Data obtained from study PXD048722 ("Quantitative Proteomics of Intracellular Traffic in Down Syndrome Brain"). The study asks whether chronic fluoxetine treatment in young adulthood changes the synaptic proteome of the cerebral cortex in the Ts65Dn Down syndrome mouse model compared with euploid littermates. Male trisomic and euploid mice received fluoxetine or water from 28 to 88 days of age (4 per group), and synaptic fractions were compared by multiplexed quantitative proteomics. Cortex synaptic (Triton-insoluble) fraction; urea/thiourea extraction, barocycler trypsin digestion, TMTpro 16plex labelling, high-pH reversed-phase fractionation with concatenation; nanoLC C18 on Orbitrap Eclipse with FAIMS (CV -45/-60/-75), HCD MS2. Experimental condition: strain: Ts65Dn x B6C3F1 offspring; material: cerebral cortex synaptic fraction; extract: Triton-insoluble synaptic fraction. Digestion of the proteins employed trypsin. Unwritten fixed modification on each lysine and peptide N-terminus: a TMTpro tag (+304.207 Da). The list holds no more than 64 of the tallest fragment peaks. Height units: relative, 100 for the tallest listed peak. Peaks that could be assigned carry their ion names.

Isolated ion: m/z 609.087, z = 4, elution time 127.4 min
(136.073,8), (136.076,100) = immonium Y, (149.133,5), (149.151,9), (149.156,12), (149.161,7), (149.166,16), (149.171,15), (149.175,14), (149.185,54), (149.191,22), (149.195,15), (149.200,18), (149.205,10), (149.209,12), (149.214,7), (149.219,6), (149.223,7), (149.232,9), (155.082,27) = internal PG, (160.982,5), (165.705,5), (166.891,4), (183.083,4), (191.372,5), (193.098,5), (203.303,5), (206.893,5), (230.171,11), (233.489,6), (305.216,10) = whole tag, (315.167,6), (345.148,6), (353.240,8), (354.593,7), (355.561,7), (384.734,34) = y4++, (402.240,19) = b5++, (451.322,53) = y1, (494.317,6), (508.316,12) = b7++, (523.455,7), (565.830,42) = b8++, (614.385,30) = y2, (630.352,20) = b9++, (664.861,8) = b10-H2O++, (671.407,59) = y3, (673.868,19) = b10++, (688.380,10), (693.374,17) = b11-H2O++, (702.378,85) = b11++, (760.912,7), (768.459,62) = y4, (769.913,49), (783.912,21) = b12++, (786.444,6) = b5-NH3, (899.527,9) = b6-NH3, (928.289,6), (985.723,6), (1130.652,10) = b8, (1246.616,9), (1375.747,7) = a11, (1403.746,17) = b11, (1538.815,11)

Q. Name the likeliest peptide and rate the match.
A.
#1 AGRVDLVDESGYVPGYK (0.99)